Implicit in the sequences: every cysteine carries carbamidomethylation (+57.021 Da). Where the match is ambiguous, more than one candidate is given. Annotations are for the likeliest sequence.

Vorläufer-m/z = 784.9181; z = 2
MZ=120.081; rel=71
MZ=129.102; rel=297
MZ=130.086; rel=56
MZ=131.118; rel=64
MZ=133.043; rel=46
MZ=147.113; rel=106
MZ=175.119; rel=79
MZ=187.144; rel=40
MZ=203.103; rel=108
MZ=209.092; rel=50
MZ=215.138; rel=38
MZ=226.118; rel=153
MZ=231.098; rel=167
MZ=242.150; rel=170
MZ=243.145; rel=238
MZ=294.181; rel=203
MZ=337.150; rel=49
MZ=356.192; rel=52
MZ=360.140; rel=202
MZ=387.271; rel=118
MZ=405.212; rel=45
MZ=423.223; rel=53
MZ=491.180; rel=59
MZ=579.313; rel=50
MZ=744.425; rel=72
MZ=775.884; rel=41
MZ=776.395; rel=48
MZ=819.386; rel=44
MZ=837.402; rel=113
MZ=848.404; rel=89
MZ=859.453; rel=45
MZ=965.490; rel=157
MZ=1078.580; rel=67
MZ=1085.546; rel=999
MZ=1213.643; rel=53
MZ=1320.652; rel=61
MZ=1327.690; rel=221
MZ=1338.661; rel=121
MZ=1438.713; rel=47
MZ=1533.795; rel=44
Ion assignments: 175.119 y1, 387.271 y3, 744.425 y6, 859.453 y7, 1085.546 y9, 1213.643 y10, 1327.690 y11, 242.150 b2, 356.192 b3, 1438.713 y12-NH3, 243.145 int NK
Interpretation: LQNKPEDEIDVLR - confident
Calculated monoisotopic mass: 1567.8206 Da
Precursor error: +0.7 ppm
Backbone bonds with an ion: 7 of 12
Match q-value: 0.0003
Protein: Eukaryotic translation initiation factor 3 subunit L (v1g169424, A7SDW5)
Protein positions: 169-181
Precursor neutral mass: 1567.822 Da
Order not fixed by the main ion series: L1-Q2, P5-E6, E8-D10, V11-L12

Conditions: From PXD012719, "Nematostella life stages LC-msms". The sample derives from Nematostella vectensis. The digestion used trypsin. Acquired on Q Exactive. Where isotope peaks gave a fragment's charge, it was converted to its singly charged m/z.